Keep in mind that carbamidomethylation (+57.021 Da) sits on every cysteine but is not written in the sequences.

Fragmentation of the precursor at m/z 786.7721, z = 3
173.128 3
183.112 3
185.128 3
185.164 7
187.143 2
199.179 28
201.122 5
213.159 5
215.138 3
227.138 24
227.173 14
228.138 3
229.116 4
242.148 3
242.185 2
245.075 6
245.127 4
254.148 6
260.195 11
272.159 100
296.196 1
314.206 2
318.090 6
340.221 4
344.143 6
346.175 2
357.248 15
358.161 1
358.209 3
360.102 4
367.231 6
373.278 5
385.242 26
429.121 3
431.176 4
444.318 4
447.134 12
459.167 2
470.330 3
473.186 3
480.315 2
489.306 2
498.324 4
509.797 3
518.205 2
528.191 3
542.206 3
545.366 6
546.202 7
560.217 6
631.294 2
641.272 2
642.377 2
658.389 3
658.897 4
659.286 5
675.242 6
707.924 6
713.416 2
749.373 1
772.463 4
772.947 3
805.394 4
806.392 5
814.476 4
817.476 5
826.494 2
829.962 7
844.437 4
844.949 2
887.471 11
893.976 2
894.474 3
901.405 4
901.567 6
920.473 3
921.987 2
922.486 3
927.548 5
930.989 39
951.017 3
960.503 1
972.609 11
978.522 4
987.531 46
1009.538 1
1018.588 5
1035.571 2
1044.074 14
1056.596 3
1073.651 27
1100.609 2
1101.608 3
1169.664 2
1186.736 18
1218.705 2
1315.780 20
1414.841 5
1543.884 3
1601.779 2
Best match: SALILSDDEVEITADKITALLK (prob. 0.99)
Modified residues: none; Calculated monoisotopic mass: 2357.2941 Da; Share of listed intensity explained: 75%; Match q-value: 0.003; Protein match: Large ribosomal subunit protein P1 (TRIADDRAFT_63121, B3S1Z8); Observed mass: 2357.294 Da; Termini: one end was not made by the enzyme; Residues the ladder does not order: S1-A2, D15-I17, L21-K22
Peaks accounted for: 173.128 -> int. LS-CO; 183.112 -> int. LS-H2O; 185.128 -> int. AL; 187.143 -> y(3) 2+; 199.179 -> int. LI-CO; 201.122 -> int. LS; 215.138 -> int. IT; 227.173 -> int. LI; 229.116 -> int. EV; 242.185 -> y(2)-H2O; 245.075 -> int. DE; 254.148 -> b(3)-H2O; 260.195 -> y(2); 272.159 -> b(3); 296.196 -> int. ILS-H2O; 314.206 -> int. ILS; 318.090 -> int. SDD; 344.143 -> int. DEV; 357.248 -> a(4); 358.161 -> int. EVE; 360.102 -> int. DDE; 367.231 -> b(4)-H2O; 373.278 -> y(3); 385.242 -> b(4); 431.176 -> int. LSDD; 444.318 -> y(4); 447.134 -> int. SDDE; 459.167 -> int. DDEV; 470.330 -> a(5); 473.186 -> int. DEVE; 480.315 -> b(5)-H2O; 498.324 -> b(5); 545.366 -> y(5); 658.389 -> y(12) 2+; 658.897 -> y(12) 2+ 13C; 707.924 -> y(13) 2+; 829.962 -> y(15) 2+; 887.471 -> y(16) 2+; 901.567 -> y(8); 921.987 -> y(17)-H2O 2+; 922.486 -> y(17)-NH3 2+; 930.989 -> y(17) 2+; 972.609 -> y(9); 978.522 -> y(18)-H2O 2+; 987.531 -> y(18) 2+; 1035.571 -> y(19)-NH3 2+; 1044.074 -> y(19) 2+; 1073.651 -> y(10); 1100.609 -> y(20) 2+; 1186.736 -> y(11); 1315.780 -> y(12); 1414.841 -> y(13); 1543.884 -> y(14)

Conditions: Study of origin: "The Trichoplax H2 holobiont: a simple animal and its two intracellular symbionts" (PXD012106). Sample organism: Trichoplax sp. H2. Experimental condition: material: whole animals. Protease: trypsin. Fragmentation was carried out by HCD, with Q Exactive as the instrument.